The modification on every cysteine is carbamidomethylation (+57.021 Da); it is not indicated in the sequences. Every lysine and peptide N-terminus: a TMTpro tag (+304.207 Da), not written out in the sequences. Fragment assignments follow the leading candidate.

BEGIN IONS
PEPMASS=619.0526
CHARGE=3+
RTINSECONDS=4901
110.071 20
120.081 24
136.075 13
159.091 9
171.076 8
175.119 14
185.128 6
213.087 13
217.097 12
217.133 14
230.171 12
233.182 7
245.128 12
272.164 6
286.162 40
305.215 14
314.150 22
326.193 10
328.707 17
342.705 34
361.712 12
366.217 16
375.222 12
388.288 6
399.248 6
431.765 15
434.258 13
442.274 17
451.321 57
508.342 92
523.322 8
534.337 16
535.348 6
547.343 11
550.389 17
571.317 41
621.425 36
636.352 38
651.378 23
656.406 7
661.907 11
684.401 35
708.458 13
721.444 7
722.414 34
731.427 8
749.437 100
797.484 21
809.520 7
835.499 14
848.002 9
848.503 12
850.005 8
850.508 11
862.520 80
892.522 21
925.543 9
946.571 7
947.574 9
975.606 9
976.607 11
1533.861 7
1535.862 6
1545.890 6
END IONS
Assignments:
* 451.321 = y1 +K
* 508.342 = y2 +G
* 621.425 = y3 +L
* 708.458 = y4 +S
* 434.258 = b1 +E
* 636.352 = b3 +TT
* 749.437 = b4 +L
* 862.520 = b5 +L
* 975.606 = b6 +L
* 431.765 = y6-H2O^2+
* 976.607 = y7-NH3
* 731.427 = b4-H2O
* 721.444 = a4
* 305.215 = whole tag
Peptide: ETTLLLATSLGK (0.99)
Monoisotopic mass: 1854.1323 Da; Source protein: Meiosis regulator and mRNA stability factor 1 (MARF1, Q9Y4F3); Location: 319-330; Organism: Homo sapiens; Neutral mass: 1854.136 Da; Residues the ladder does not order: A7-T8

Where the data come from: This one is from Homo sapiens. Experimental condition: material: cells. Enzyme used for proteolysis: trypsin. The spectra were recorded with HCD fragmentation.